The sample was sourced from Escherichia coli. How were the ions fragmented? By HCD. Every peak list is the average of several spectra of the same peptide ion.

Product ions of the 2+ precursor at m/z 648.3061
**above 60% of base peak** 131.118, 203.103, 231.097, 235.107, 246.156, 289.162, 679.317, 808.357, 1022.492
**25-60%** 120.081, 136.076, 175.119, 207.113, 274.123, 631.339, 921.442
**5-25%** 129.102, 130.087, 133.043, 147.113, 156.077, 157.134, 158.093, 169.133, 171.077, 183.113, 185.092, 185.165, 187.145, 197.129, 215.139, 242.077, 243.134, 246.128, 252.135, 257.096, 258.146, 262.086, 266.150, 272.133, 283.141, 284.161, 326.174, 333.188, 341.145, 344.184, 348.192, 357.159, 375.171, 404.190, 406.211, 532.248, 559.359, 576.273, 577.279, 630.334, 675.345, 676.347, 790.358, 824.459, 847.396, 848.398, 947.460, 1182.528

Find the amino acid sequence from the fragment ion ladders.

The neutral mass is 1294.598 Da for the 2+ precursor at m/z 648.3061.

y series, read from the C-terminus, starting from water plus a proton (19.018):
y1 175.119: +156.101 = R
y2 289.162: +114.043 = N
y3 404.190: +115.028 = D
y4 532.248: +128.058 = Q
y5 679.317: +147.069 = F
y6 808.357: +129.040 = E
y7 921.442: +113.085 = L/I
y8 1022.492: +101.050 = T
y? 1182.528: +160.036 = possibly C + G
Whole peptide (MH+) minus the last y ion: 113.08 = L/I

With a proton (1.007) as the starting point, the b ladder from the N-terminus reads:
b2 274.123: +273.116 = possibly S + W
b3 375.171: +101.048 = T

The steps fix L[160.036 Da]TLEFQDNR, where a mass stands for residues that they leave open. L stands for leucine or isoleucine, which have the same mass.

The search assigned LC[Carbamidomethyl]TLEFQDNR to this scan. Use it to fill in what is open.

160.036: C[Carbamidomethyl], 160.031 by calculation
Peptide mass: 1294.598 Da (calculated).

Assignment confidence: 99%
Peak labels:
- 1022.492: y8
- 289.162: y2
- 679.317: y5
- 808.357: y6
- 120.081: Imm-F
- 921.442: y7
- 175.119: y1
- 274.123: b2
- 357.159: b3-H2O
- 532.248: y4
- 375.171: b3
- 246.128: a2
- 404.190: y3
- 272.133: y2-NH3
- 133.043: Imm-C(cam)
- 158.093: y1-NH3
- 1182.528: y9
- 326.174: internal TLE-H2O
- 344.184: internal TLE